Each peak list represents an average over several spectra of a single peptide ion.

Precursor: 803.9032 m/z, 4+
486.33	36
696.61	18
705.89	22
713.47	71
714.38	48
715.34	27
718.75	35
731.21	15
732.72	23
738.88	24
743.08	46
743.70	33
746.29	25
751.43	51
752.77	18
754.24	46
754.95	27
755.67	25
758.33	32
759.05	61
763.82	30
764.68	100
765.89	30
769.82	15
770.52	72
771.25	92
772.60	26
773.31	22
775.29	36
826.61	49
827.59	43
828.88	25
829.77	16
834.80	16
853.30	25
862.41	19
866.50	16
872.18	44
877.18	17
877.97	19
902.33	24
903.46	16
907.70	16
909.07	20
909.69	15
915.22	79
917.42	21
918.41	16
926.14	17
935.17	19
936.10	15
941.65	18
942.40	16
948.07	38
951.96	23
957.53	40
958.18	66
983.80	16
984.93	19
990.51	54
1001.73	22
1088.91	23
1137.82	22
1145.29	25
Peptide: IMKEEYINKDDT[+79.9663]LEKNDNIINIPNKK
Confidence in the match: medium, 75%
Competing matches: IMKEEY[+79.9663]INKDDTLEKNDNIINIPNKK [very low, 25%]
Ion assignments under the best match: y4+ at 486.33, y6+ at 713.47, b18+++ at 759.05, y13++ at 770.52, y7+ at 826.61, y15++ or b15-H3PO4++ at 917.42, y16-H3PO4++ at 926.14, y17-H3PO4++ at 983.80, y24+++ or b25-H3PO4+++ at 990.51, b18++ at 1137.82, b19-H3PO4++ or y19-NH3++ at 1145.29

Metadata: Sample source (organism): Plasmodium falciparum. Fragmentation mode: CID. Fragment m/z values are accurate only to about 0.5.